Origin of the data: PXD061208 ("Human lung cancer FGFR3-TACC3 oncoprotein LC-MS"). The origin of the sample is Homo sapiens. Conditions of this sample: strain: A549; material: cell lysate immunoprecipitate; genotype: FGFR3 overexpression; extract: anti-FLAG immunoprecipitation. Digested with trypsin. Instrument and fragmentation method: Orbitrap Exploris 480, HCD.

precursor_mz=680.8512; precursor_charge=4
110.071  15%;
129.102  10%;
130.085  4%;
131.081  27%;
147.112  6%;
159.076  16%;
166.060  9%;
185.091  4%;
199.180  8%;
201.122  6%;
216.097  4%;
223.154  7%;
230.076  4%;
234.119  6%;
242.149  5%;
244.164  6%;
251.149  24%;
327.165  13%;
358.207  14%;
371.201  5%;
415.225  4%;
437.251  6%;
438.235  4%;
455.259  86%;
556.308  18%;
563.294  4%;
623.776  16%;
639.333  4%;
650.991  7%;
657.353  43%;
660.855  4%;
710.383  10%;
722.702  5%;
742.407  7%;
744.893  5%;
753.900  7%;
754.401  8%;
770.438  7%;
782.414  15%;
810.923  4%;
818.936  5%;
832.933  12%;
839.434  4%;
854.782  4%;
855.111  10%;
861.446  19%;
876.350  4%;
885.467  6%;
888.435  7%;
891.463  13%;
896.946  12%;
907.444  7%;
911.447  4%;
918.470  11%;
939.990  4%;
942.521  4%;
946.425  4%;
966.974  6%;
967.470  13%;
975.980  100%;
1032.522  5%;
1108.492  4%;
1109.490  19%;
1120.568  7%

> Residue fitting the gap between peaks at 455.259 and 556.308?
The difference is 101.049, which corresponds to threonine (T), residue mass 101.048.

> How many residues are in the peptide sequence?
It contains 27 residues.

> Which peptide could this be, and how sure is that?
SAGIARPEEGRPVVSGTGNDITTPPNK
Probability correct: 99%

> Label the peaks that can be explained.
b20++ (975.980); y4 (455.259); y6 (657.353); y2++ (131.081); b18++ (861.446); y5 (556.308); b2 (159.076); b8 (782.414); y3 (358.207); b20-NH3++ (967.470); b17++ (832.933); b19++ (918.470); b14++ (710.383); y25+++ isotope (855.111); y1-H2O (129.102); b15++ isotope (754.401); b15++ (753.900); y7 (770.438); b20+++ (650.991); y1 (147.112); y8 (885.467); b20-H2O++ (966.974); y4-H2O (437.251); b21++ (1032.522); int(AGI) (242.149); b15-H2O++ (744.893); y25+++ (854.782); b3 (216.097); y4-NH3 (438.235); b9 (911.447); int(ND) (230.076); b13++ (660.855); y1-NH3 (130.085)